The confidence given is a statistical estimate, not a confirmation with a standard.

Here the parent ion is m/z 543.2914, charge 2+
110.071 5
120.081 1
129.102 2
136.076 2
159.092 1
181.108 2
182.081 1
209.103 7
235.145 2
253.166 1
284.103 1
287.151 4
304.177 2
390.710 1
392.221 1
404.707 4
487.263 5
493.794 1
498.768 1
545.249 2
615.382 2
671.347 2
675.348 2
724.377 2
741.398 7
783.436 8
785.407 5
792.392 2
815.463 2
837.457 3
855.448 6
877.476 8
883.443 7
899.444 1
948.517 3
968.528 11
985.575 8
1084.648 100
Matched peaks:
m/z 110.071: imm. H
m/z 120.081: imm. F
m/z 181.108: a2
m/z 209.103: b2
m/z 498.768: b10^2+
m/z 615.382: y7
m/z 855.448: a9
m/z 877.476: y9
m/z 883.443: b9
m/z 948.517: y10
Leading candidate: HAFDGKGGILA (prob. 99%)
Share of listed intensity explained: 18%; Bonds covered: 5 of 10; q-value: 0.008; Protein match: Macrophage metalloelastase (MMP12, P39900); Protein positions: 172-182; Species: Homo sapiens; Neutral mass: 1084.568 Da

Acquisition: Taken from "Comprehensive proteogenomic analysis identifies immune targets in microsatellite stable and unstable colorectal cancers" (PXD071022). The sample under study is from Homo sapiens. Sample conditions: material: primary tumor tissue (colon); clinical group: colorectal adenocarcinoma; extract: HLA class I peptides (W6/32 immunoprecipitation). Digestion enzyme: none used. The measurements were made on Orbitrap Ascend.